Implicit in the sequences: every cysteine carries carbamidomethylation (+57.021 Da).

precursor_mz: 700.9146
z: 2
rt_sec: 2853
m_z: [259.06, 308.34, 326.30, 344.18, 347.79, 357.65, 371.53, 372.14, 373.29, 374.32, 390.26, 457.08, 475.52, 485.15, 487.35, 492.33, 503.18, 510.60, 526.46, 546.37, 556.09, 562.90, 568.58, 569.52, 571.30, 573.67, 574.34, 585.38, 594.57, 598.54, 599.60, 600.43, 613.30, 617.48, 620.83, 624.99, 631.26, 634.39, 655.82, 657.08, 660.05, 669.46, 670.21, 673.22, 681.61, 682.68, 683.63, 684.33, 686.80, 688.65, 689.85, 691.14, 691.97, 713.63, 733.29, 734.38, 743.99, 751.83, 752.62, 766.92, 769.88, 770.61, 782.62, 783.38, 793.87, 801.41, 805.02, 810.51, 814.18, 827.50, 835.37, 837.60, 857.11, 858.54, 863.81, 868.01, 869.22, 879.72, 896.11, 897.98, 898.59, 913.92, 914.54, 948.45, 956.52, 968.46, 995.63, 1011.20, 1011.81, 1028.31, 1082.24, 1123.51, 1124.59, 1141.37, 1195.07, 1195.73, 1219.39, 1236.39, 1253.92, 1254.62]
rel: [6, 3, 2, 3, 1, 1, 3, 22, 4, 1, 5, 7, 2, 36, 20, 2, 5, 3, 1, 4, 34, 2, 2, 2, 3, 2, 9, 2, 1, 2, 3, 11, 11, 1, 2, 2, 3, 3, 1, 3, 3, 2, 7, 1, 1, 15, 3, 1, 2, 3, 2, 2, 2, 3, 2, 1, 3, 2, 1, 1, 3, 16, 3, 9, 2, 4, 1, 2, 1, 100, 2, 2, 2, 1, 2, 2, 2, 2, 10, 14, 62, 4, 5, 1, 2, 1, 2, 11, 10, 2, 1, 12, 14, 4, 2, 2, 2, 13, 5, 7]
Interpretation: EM[Oxidation]LLAGGLINLIK
ID confidence: 99%
Could also be: none found
Modified residues: oxidation on M2; Chemical formula: C63H113N15O18S; Calculated monoisotopic mass: 1399.8109 Da; Intensity explained: 65%; Cleavages seen: 7 of 12; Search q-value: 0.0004; Observed mass: 1399.815 Da; Order not shown by the fragments: E1-L3, N10-K13
Annotation:
y4	487.35
y5 +I	600.43
y6 +L	713.63
y7 +G	770.61
y8 +G	827.50
y9 +A	898.59
y10 +L	1011.81
b3 +EM[Oxidation]L	390.26
b4 +L	503.18
b5 +A	574.34
b6 +G	631.26
b8 +GL	801.41
b9 +I	914.54
y8-NH3	810.51
b2-H2O	259.06
b3-H2O	372.14
b4-H2O	485.15
b5-H2O	556.09
b6-H2O	613.30
b7-H2O	670.21
b8-H2O	783.38
b11-H2O	1123.51
a5	546.37
b11-NH3 or y11	1124.59

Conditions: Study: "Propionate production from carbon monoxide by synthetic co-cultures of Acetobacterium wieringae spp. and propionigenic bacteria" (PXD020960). Species in the dataset: Acetobacterium wieringae and Anaerotignum neopropionicum DSM 3847. Sample conditions: strain: Acetobacterium wieringae strain JM + Anaerotignum neopropionicum DSM 3847; material: cell pellet; treatment: carbon monoxide with 20 mM acetate; medium: basal medium with 1 mM formate, 0.1 g/L yeast extract, 20 mM acetate, CO/N2/CO2 (50:30:20) headspace; time: day 4; extract: SDS lysate, in-gel trypsin digest; fraction: gel slice 2. enzyme=trypsin. Mass spectrometer LTQ Orbitrap, fragmentation CID. Expect fragment mass errors of up to 0.5 m/z.